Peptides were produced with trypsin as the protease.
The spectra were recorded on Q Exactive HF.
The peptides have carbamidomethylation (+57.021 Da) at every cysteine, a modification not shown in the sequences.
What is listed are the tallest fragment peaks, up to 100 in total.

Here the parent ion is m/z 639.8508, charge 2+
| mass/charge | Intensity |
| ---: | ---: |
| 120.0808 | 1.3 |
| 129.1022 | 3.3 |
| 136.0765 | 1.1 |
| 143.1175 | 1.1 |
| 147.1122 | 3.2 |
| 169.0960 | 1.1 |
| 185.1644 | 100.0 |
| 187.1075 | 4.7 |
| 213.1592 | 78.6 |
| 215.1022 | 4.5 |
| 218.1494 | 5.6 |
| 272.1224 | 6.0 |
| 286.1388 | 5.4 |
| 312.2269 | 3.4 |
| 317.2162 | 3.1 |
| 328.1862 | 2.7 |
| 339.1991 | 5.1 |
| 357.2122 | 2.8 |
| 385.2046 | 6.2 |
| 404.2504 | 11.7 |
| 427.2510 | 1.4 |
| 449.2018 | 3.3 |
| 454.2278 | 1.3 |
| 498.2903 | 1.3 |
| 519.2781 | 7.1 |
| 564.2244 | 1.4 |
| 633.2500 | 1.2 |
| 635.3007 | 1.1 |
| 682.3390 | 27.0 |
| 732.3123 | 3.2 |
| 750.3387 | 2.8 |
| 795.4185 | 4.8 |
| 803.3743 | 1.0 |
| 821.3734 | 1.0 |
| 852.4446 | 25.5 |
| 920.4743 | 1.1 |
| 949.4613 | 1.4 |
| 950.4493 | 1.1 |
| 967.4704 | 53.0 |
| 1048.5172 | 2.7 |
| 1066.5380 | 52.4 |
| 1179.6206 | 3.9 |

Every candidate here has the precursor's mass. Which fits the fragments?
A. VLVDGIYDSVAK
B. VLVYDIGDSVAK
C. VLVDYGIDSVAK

Choice A, VLVDGIYDSVAK. Count of matched b and y ions: 14 for A, 10 for B and 12 for C.

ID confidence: 0.99
Assigned peaks:
129.10: y1-H2O
136.08: immonium Y
147.11: y1
169.10: int(SV-H2O)
185.16: a2
187.11: int(SV)
213.16: b2
215.10: int(VD)
218.15: y2
272.12: int(VDG)
286.14: int(DGI)
312.23: b3
317.22: y3
328.19: int(LVD)
385.20: int(LVDG)
404.25: y4
427.25: b4
449.20: int(DGIY)
519.28: y5
682.34: y6
795.42: y7
852.44: y8
949.46: y9-H2O
950.45: y9-NH3
967.47: y9
1066.54: y10
1179.62: y11